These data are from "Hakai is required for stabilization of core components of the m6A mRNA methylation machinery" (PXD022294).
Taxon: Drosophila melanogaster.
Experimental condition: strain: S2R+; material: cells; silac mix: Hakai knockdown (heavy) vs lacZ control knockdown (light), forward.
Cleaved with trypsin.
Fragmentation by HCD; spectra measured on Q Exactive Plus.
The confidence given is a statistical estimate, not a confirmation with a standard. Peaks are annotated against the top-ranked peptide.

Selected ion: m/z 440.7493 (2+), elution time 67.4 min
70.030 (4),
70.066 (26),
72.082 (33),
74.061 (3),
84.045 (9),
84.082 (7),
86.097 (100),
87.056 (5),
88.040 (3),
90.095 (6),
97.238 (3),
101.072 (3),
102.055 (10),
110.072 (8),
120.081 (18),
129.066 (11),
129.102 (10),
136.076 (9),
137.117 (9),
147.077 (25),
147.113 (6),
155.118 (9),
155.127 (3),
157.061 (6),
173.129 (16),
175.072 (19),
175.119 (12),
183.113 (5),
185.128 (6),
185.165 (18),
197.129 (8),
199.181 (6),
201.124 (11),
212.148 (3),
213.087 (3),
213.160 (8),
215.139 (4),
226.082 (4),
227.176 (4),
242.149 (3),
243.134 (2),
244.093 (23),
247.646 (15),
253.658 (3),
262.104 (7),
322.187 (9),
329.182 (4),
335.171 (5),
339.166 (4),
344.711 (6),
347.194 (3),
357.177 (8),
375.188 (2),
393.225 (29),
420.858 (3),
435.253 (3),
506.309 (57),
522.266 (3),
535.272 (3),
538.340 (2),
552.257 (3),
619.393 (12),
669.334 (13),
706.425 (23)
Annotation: 86.097: Imm-L/I | 120.081: Imm-F | 147.077: a2 | 157.061: b2-18 | 173.129: int SI-28 | 175.072: b2 | 175.119: y1 | 183.113: int SI-18 | 185.128: int IA | 199.181: int II-28 | 201.124: int SI | 227.176: int II | 244.093: b3-18 | 253.658: y4^2 | 262.104: b3 | 322.187: y2 | 344.711: y6-18^2 | 347.194: a4 | 357.177: b4-18 | 375.188: b4 | 393.225: y3 | 506.309: y4 | 619.393: y5 | 706.425: y6
ID: SSSIIAFR, secure
Mods: none
Molecular formula: C39H65N11O12
Calculated monoisotopic mass: 879.4814 Da
Precursor mass error: +3.0 ppm
Bond coverage: 6 of 7
Taxon: Drosophila melanogaster
Measured neutral mass: 879.484 Da
Order not shown by the fragments: none